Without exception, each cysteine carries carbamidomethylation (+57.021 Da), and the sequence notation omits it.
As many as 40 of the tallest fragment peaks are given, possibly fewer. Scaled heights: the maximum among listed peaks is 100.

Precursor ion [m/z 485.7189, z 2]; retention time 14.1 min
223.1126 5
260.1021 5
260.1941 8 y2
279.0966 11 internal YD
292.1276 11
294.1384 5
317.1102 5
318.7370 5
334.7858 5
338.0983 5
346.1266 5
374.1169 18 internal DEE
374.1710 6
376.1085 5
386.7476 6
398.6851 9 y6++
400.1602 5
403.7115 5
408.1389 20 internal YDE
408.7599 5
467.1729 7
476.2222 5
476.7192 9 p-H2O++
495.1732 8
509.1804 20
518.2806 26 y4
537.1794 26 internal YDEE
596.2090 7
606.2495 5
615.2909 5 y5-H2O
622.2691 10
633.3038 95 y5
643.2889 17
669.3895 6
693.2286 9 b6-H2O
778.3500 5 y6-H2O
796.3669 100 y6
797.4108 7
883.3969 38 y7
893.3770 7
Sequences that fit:
1) SSYDEEIK [secure]
Mods: none
Formula: C41H63N9O18
Calculated mass: 969.4291 Da
Intensity explained: 68%
Bonds covered: 5 of 7
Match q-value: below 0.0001
Species: Bos taurus

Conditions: The origin of the sample is Bos taurus. The protease used was trypsin. MS used: timsTOF.